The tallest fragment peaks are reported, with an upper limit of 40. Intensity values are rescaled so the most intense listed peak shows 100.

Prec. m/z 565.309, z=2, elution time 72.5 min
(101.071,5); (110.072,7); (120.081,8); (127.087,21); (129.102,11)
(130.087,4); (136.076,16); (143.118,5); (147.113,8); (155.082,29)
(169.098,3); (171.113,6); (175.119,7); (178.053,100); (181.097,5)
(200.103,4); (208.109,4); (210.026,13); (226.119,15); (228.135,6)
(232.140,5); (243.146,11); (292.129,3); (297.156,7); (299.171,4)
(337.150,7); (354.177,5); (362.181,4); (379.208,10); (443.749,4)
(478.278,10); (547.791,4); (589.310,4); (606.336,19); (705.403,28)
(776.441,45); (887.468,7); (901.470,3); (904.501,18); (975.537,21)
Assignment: GPAQAVQVFGR
Match confidence: 99%
Runners-up: n/a
Modifications: none
Chemical formula: C50H80N16O14
Share of listed intensity explained: 61%
Protein match: Small ribosomal subunit protein uS9 (DPMN_006283, A0A9D4MRP1)
Residues: 5-15
Neutral mass: 1128.603 Da
Peak assignments: 776.441 is y7; 155.082 is b2; 705.403 is y6; 975.537 is y9; 127.087 is a2; 606.336 is y5; 904.501 is y8; 226.119 is b3; 478.278 is y4; 379.208 is y3; 120.081 is imm. F; 175.119 is y1; 297.156 is int(PAQ); 337.150 is b4-NH3; 887.468 is y8-NH3; 228.135 is int(VQ); 171.113 is int(AV); 354.177 is b4; 232.140 is y2; 101.071 is imm. Q; 143.118 is int(AV-CO); 589.310 is y5-NH3; 200.103 is int(AQ); 208.109 is b3-H2O; 362.181 is y3-NH3; 299.171 is int(QAV); 169.098 is int(PA)

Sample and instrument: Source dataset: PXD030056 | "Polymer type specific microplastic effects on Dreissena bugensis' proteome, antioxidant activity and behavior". Sample origin: Dreissena rostriformis bugensis. Experimental condition: material: digestive gland. Protease: trypsin. Mass spectrometer used: Q Exactive HF-X.